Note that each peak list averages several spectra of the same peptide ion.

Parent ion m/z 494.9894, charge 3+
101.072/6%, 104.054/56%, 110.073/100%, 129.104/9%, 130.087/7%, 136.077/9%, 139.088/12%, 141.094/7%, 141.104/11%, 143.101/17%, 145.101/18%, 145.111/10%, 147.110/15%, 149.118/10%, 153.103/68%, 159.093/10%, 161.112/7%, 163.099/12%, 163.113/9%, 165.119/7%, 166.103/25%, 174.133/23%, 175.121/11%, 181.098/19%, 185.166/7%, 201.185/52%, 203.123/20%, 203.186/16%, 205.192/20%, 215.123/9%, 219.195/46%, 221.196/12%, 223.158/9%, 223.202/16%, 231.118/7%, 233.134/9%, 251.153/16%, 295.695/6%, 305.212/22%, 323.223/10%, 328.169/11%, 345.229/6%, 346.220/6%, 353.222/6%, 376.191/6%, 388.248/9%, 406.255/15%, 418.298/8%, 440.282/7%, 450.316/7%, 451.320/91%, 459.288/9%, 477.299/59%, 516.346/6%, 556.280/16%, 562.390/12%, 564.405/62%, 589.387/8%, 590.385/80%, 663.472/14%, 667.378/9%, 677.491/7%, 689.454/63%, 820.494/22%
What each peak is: 451.320 [y1 +K[+304.2054]], 564.405 [y2 +L], 663.472 [y3 +V], 477.299 [b2 +[+304.2054]-TA], 590.385 [b3 +I], 689.454 [b4 +V], 820.494 [b5 +M], 459.288 [b2-H2O], 562.390 [a3], 104.054 [imm M], 305.212 [whole tag]
Sequence: [+304.2054]-TAIVMVLK[+304.2054] - 0.99
Mods: an iTRAQ 8-plex tag on the N-terminus and an iTRAQ 8-plex tag on K8
Molecular formula: C54[13C]14H123N15[15N]2O16S
Calculated mass: 1481.9465 Da
Matched intensity: 38%
Cleavages seen: 6 of 7
Protein match: N-acetylmuramic acid 6-phosphate etherase (murQ, P76535)

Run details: The sample comes from Escherichia coli. These are HCD spectra.